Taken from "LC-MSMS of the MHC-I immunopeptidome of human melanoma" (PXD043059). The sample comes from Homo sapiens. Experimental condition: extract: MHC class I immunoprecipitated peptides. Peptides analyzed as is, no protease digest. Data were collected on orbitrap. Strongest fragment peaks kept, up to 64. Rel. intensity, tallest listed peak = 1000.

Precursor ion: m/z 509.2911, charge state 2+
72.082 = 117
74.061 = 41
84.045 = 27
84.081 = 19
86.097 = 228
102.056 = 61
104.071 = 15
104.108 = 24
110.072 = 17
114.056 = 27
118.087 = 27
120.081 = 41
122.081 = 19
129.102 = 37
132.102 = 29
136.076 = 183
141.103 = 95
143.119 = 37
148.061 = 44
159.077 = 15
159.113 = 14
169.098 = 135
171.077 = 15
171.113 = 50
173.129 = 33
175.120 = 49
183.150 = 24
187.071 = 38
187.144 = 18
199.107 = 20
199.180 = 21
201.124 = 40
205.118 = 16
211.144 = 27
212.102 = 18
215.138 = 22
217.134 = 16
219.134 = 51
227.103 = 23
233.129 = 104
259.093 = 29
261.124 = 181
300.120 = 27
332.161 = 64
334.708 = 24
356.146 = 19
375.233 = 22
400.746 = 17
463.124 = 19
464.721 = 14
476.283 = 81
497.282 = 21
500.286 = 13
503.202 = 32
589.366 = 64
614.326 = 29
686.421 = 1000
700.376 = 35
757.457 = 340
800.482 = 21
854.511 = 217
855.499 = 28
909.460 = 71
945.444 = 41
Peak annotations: imm T (74.061), imm L/I (86.097), imm Y (136.076), internal PA-CO (141.103), internal PA (169.098), internal SI-CO (173.129), y1 (175.120), internal PL-CO (183.150), internal LT-CO (187.144), internal SI (201.124), internal PL (211.144), internal LT (215.138), a2 (233.129), b2 (261.124), b3 (332.161), y6-H2O²⁺ (334.708), y3 (375.233), y4 (476.283), prec-H2O²⁺ (500.286), y5 (589.366), y6 (686.421), y7 (757.457), y8 (854.511)
Best hit: YPAPLTSIR
Reliability: high
Also possible: none
Mods: none
Molecular formula: C47H76N12O13
Calculated mass: 1016.5655 Da
Share of listed intensity explained: 71%
Stretches of unproven order: S7-I8